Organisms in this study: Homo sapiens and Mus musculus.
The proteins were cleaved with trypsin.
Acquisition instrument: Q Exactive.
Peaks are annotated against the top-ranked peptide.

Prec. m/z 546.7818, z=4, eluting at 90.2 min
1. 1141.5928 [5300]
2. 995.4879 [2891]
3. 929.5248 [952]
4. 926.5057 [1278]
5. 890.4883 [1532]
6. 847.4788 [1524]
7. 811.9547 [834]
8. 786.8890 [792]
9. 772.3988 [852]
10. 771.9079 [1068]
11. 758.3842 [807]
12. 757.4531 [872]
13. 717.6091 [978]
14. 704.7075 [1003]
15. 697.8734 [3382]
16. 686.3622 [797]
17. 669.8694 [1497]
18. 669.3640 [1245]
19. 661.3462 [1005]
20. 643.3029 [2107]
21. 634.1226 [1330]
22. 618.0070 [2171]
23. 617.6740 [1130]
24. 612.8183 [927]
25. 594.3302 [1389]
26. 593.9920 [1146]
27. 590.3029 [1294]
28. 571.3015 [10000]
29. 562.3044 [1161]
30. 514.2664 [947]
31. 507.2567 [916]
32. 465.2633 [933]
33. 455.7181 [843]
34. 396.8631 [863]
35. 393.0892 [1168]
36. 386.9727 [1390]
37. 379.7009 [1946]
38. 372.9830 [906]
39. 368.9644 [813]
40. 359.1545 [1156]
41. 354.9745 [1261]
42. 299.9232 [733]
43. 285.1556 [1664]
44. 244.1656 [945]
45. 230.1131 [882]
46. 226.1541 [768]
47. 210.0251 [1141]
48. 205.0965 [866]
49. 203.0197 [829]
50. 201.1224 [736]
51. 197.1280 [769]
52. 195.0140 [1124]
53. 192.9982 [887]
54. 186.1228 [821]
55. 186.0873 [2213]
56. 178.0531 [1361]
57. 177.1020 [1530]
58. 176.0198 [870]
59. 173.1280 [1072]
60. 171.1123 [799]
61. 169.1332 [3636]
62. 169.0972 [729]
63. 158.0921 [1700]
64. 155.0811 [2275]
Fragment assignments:
y9^2	571.3015
y9	1141.5928
y12^2	697.8734
b2	186.0873
b6	643.3029
a2	158.0921
b3	285.1556
y11^2 iso1	669.8694
y11^2	669.3640
y9-H2O^2	562.3044
int TQE	359.1545
y7	929.5248
b5	514.2664
y7^2	465.2633
Top hit: NAVTQEFGPVPDTARYYKK
Posterior probability: 90%
Not ruled out: none close
Modified residues: none
Theoretical neutral mass: 2183.1011 Da
Explained intensity: 37%
Backbone bonds with an ion: 8 of 18
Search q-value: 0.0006
Order not fixed by the main ion series: N1-A2, T4-Q5, P9-V10, P11-D12, T13-K19